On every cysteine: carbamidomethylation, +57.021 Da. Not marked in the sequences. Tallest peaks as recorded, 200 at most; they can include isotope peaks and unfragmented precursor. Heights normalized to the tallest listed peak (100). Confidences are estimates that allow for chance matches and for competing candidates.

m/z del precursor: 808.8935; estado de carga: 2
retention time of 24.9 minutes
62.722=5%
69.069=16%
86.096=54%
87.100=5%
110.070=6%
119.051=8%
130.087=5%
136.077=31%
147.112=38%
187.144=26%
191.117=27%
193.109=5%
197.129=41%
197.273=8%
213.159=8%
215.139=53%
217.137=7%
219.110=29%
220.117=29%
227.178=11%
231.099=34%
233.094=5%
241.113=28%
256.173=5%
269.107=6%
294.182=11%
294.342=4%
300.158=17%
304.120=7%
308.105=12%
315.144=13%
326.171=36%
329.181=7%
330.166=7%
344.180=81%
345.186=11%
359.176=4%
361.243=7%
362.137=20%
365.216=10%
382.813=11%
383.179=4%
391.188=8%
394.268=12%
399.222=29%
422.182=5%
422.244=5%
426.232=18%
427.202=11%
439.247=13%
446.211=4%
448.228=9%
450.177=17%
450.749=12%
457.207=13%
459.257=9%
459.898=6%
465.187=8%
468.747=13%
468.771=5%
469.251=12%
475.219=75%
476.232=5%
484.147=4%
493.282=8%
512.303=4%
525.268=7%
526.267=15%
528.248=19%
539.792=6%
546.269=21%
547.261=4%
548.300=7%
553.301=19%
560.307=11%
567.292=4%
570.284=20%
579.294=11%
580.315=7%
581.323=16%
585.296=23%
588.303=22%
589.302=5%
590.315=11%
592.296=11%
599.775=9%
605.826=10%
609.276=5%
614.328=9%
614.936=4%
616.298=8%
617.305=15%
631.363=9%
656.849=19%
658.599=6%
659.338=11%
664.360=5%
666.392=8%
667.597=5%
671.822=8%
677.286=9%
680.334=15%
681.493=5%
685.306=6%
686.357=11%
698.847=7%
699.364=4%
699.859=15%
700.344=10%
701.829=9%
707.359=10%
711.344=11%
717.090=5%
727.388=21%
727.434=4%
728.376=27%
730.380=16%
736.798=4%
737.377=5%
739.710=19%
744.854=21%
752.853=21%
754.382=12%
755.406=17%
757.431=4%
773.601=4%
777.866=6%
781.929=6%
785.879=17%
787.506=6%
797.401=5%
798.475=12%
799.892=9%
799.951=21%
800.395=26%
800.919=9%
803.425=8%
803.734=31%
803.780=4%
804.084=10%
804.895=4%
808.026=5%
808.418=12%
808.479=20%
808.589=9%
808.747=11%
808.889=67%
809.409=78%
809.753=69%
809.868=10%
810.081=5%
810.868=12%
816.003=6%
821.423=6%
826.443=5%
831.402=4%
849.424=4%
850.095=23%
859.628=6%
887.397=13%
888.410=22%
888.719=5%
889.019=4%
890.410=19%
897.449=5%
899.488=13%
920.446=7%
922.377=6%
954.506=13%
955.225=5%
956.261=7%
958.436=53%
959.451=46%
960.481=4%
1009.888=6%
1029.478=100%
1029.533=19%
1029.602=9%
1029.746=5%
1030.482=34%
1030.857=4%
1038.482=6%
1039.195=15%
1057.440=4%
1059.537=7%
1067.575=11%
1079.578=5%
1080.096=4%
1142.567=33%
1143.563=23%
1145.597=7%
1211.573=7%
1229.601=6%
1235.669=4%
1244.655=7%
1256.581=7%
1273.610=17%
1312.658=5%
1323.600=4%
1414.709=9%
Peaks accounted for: y1 +K = 147.112, y2 +F = 294.182, y3 +A = 365.216, y4 +Q = 493.282, y5 +S = 580.315, y6 +F = 727.388, y7 +C = 887.397, y8 +A = 958.436, y9 +A = 1029.478, y10 +I = 1142.567, y11 +M = 1273.610, y12^2+ +E = 701.829, b2 +LT = 215.139, b3 +E = 344.180, b4 +M = 475.219, b5 +I = 588.303, b6 +A = 659.338, b7 +A = 730.380, b8 +C = 890.410, b12 = 1323.600, y1-NH3 = 130.087, y11-NH3 = 1256.581, b2-H2O = 197.129, b3-H2O = 326.171, b4-H2O = 457.207, b5-H2O = 570.284, a2 = 187.144, a5 = 560.307, precursor-H2O^2+ = 799.892, precursor-NH3^2+ = 800.395, precursor^2+ = 808.889, int TEM = 362.137, int AACF = 450.177, imm L/I = 86.096, imm L/I isotope = 87.100, b3 isotope = 345.186, b5 isotope = 589.302, y10 isotope = 1143.563
Putative peptide: LTEMIAACFSQAFK
ID confidence: likely, 75%

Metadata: The proteins had been digested by trypsin. Note that fragmentation was by CID.